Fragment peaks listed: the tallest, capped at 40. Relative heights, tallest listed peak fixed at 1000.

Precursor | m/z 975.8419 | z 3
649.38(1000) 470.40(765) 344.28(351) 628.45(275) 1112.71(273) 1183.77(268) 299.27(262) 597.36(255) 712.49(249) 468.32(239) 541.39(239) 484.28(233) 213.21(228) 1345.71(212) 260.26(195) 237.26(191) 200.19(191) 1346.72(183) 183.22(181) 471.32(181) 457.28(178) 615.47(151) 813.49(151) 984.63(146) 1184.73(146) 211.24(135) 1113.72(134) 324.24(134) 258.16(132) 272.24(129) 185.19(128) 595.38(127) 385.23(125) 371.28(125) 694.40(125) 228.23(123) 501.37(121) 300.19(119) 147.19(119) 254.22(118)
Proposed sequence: HVSSTTVTTSSEGAVAQVAGAEQVSAPILK
Posterior probability: 0.99
Mods: none
Monoisotopic mass: 2924.5091 Da
Precursor error: -1.8 ppm
Explained intensity: 52%
Bond coverage: 14 of 29
Taxon: Apis mellifera
Measured neutral mass: 2924.504 Da
Matched peaks:
y1	147.19
b2	237.26
y2	260.26
b3	324.24
y4	470.40
y4 13C	471.32
a5	484.28
b10^2	501.37
y5	541.39
b6-H2O	595.38
y6	628.45
b7-H2O	694.40
b7	712.49
b8	813.49
y9	984.63
y11	1112.71
y11 13C	1113.72
y12	1183.77
y12 13C	1184.73
b14	1345.71
b14 13C	1346.72

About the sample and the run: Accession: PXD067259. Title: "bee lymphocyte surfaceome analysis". This sample is of Apis mellifera origin. The sample: material: hemocytes; extract: cell-surface tryptic shaving peptides. Cleavage enzyme: trypsin. Fragment spectra were generated by HCD and measured on Orbitrap Exploris 240. The fragment scans are low resolution (about ±0.5 m/z).